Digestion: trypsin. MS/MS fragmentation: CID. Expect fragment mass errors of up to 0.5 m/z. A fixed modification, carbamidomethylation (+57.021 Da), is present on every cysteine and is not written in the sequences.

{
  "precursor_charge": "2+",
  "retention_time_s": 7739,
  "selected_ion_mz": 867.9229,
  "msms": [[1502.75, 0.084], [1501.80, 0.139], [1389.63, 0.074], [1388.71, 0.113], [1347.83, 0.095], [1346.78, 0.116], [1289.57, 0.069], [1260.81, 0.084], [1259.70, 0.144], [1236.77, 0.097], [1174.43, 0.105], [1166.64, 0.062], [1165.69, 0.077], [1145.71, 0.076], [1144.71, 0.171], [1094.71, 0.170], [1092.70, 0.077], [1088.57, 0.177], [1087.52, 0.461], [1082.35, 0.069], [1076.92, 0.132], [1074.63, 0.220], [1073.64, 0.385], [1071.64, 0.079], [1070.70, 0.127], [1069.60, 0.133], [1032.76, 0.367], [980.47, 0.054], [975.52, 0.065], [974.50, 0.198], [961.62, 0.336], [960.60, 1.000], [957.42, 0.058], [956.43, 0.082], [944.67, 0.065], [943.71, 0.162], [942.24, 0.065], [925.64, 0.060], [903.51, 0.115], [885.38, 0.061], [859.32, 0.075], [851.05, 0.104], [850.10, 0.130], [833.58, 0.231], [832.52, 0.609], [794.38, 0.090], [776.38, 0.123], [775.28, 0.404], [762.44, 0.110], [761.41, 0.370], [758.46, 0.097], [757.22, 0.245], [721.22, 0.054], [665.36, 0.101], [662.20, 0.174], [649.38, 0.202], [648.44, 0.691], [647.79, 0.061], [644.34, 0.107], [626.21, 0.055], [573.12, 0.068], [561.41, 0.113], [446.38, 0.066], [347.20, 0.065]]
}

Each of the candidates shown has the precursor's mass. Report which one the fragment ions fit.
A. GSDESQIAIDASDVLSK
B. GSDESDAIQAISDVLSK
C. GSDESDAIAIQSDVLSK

Option B. Matching b and y ions: 11 for A, 21 for B and 18 for C.

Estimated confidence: 0.99
Fragment matches: 347.20 = y3, 446.38 = y4, 561.41 = y5, 644.34 = b7-H2O, 648.44 = y6, 649.38 = y6 iso1, 662.20 = b7, 761.41 = y7, 762.44 = y7 iso1, 775.28 = b8, 776.38 = b8 iso1, 832.52 = y8, 833.58 = y8 iso1, 885.38 = b9-H2O, 903.51 = b9, 956.43 = b10-H2O, 960.60 = y9, 961.62 = y9 iso1, 974.50 = b10, 975.52 = b10 iso1, 1069.60 = b11-H2O, 1073.64 = y10, 1074.63 = y10 iso1, 1087.52 = b11, 1088.57 = b11 iso1, 1144.71 = y11, 1145.71 = y11 iso1, 1174.43 = b12, 1259.70 = y12, 1260.81 = y12 iso1, 1289.57 = b13, 1346.78 = y13, 1347.83 = y13 iso1, 1388.71 = b14, 1389.63 = b14 iso1, 1501.80 = b15, 1502.75 = b15 iso1